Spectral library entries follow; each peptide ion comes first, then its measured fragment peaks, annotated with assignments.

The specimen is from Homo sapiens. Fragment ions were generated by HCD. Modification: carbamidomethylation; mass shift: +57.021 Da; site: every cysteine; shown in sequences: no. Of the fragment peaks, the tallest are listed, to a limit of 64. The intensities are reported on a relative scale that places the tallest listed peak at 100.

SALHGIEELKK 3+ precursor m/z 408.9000
110.072 49 imm. H
129.102 100 y1-H2O
130.086 23 y1-NH3
131.082 78 a2
143.118 33 int. GI-CO
147.113 31 y1
157.133 6
159.076 25 b2
166.061 13
171.113 9 int. GI
178.134 5
194.650 5 y3++
195.088 14 int. HG
223.156 13 int. LH-CO
234.124 16
239.144 6
241.082 5 int. EE-H2O
242.186 18 int. LK
250.165 7 y4-H2O++
251.150 41 int. LH
257.197 9 y2-H2O
259.092 11 int. EE
275.208 27 y2
276.169 29
290.161 7
300.155 4 int. GIE
304.177 6
308.172 18 int. LHG
314.687 9 y5-H2O++
318.519 6 y8+++
322.187 10 int. ALH
372.177 7 int. IEE
379.209 6 int. ALHG
381.224 5
388.292 22 y3
393.260 7
429.198 10 int. GIEE
437.214 9 int. HGIE
448.230 5 b5-H2O
466.241 17 b5
468.270 10 y8-H2O++
477.274 66 y8++
499.324 9 y4-H2O
516.299 11
517.337 17 y4
533.817 16 y9++
542.282 6
551.331 6 a6
566.256 15
569.335 12 y10++
579.325 12 b6
628.366 13 y5-H2O
646.377 38 y5
651.346 6
679.341 22
708.367 7 b7
750.377 7
759.462 5 y6
792.421 4
798.471 6 y7-H2O
807.435 7
816.482 48 y7
837.411 5 b8
953.542 5 y8
Certainty: 90%

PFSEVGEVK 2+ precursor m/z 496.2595
110.072 2
111.045 4
120.081 29 imm. F
129.055 4
129.102 23 y1-H2O
130.087 10 y1-NH3
136.076 3
147.113 18 y1
159.113 3
187.071 3 int. GE
201.123 9
213.992 10
217.081 3 int. SE
217.134 88 a2
219.150 3
232.004 3
235.107 2 int. FS
241.999 3
245.128 30 b2
246.181 26 y2
255.020 15
256.002 3
256.997 3
284.009 7
286.139 7 int. EVG
316.150 3 int. SEV
332.160 9 b3
357.212 3 y3-H2O
419.570 2
431.240 2
432.243 20 y4
444.196 2
454.973 49
455.965 22
461.203 7 b4
464.966 14
465.956 22
477.822 17
478.974 3
479.971 3
480.966 2
484.203 10
487.254 12 precursor-H2O++
502.215 8
506.980 10
531.313 21 y5
580.333 2
583.274 3
601.279 2
603.351 2
604.259 2
628.851 9
649.286 2
660.357 8 y6
668.337 2
696.855 10
728.327 6 b7-H2O
729.365 2
746.342 3 b7
747.389 100 y7
766.403 4
787.436 2
876.442 3 y8-H2O
894.457 66 y8
Certainty: 99%

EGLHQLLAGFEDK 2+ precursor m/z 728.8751
102.055 8 a1
110.072 70 imm. H
120.081 27 imm. F
129.102 34 y1-H2O
130.086 22 y1-NH3
136.076 15
147.113 43 y1
187.071 10 b2
205.097 7 int. GF
207.113 5
226.118 9
242.150 6 int. QL
244.129 9 y2-H2O
251.150 6 int. LH
262.139 73 y2
266.124 18 int. HQ
373.170 22 y3-H2O
379.207 7 int. LHQ
391.178 10 y3
391.209 14
409.218 19 a4
419.203 27 b4-H2O
436.230 13 int. GLHQ
437.214 32 b4
454.241 13
502.301 5
538.249 12 y4
547.262 32 b5-H2O
561.782 7
565.272 33 b5
579.300 70 y10++
595.271 40 y5
629.308 5
630.367 6
632.353 5
635.842 6 y11++
650.364 6 a6
660.345 24 b6-H2O
664.353 12 y12++
666.308 48 y6
678.355 29 b6
710.865 6
711.357 14
719.869 100 precursor-H2O++
763.451 5
773.429 17 b7-H2O
779.392 45 y7
791.440 17 b7
800.460 7
844.466 11 b8-H2O
862.476 16 b8
892.476 55 y8
901.493 13 b9-H2O
919.497 14 b9
988.545 7
1002.525 8 y9-H2O
1003.512 26 y9-NH3
1020.536 48 y9
1066.567 9 b10
1098.480 6
1157.595 13 y10
1177.604 5 b11-H2O
1195.609 7 b11
1310.638 7 b12
Certainty: 99%

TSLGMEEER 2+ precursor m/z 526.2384
113.072 3
114.525 1
116.071 5
127.051 1
129.103 3
136.076 1
136.908 1
141.805 1
143.082 5
161.092 27 a2
171.077 11 b2-H2O
173.129 10 int. SL-CO
175.119 12 y1
189.070 3 int. GM
189.087 27 b2
192.445 2
201.123 2 int. SL
211.998 2
212.139 3
240.136 2 int. SLG-H2O
255.019 2
258.145 2 int. SLG
284.161 13 b3-H2O
304.162 14 y2
432.200 3 y7++
433.204 10 y3
450.466 2
534.885 2
562.249 16 y4
568.564 2
693.287 20 y5
750.309 100 y6
782.839 2
863.395 45 y7
870.520 2
950.422 5 y8
Certainty: 99%

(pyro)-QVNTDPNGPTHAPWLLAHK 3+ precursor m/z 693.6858
110.072 12 imm. H
120.081 19
129.103 6 y1-H2O
136.076 8
147.113 7 y1
183.113 23 a2
188.103 5 int. NT-CO
198.087 10 int. NT-H2O
211.108 12 b2
216.098 12 int. NT
219.149 31
226.082 6
243.109 11
247.144 16
266.161 6 y2-H2O
276.135 5
284.172 12 y2
313.114 7 int. NTD-H2O
325.151 24 b3
331.125 6 int. NTD
355.210 9 y3
375.204 10
376.150 11
381.178 5
408.187 20 b4-H2O
426.199 11 b4
468.291 5 y4
477.209 5
489.249 10
523.215 16 b5-H2O
524.208 6
562.737 3
604.271 7
617.981 6
624.316 5
635.857 3 y11++
664.368 18 y12++
667.314 3
675.325 8
688.015 8 precursor-NH3+++
705.872 3
721.391 9 y13++
760.907 9 y14-H2O++
761.406 23 y14-NH3++
769.914 100 y14++
818.419 5 y15-H2O++
826.297 6
827.431 19 y15++
842.336 3
864.508 23 y7
871.471 6
877.952 7 y16++
882.357 23
900.370 25
935.526 7
936.545 7
996.396 12
1014.416 12
1107.428 5
1124.467 3
1125.454 5
1142.473 3
1246.516 9
1255.659 8
Certainty: 99%